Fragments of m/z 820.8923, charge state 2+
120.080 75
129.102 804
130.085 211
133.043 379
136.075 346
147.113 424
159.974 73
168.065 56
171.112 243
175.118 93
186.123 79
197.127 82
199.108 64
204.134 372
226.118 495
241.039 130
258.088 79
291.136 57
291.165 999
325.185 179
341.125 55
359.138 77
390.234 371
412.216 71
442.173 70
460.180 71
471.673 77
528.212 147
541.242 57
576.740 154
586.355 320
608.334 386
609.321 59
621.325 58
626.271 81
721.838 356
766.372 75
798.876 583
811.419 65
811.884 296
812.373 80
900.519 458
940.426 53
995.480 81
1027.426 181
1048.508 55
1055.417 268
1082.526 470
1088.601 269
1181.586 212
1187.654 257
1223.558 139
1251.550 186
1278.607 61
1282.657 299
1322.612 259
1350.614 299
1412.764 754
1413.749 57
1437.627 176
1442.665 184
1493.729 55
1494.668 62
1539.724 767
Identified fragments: y1 +K 147.113, y3 +GS 291.165, y4 +V 390.234, b2 +VP 197.127, b3 +Q 325.185, b10 1251.550, b10 2+ 626.271, b11 +V 1350.614, b13 +GS 1494.668, y1-H2O 129.102, y1-NH3 130.085, a10 1223.558, parent-H2O 2+ 811.884, parent-NH3 2+ 812.373, imm F 120.080
Possible sequences:
* VPQTDM[Oxidation]TFRHVGSK + a sodium ion in place of a proton (+21.982 Da) (site open) | 25%
* something unlisted | 75%

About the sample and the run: Species sampled: Homo sapiens. The sample: material: cerebrospinal fluid. Digestion enzyme: trypsin. The spectra were recorded on Q Exactive. These are deconvoluted peaks, so an ion of higher charge, the precursor included, can appear at its 1+ m/z.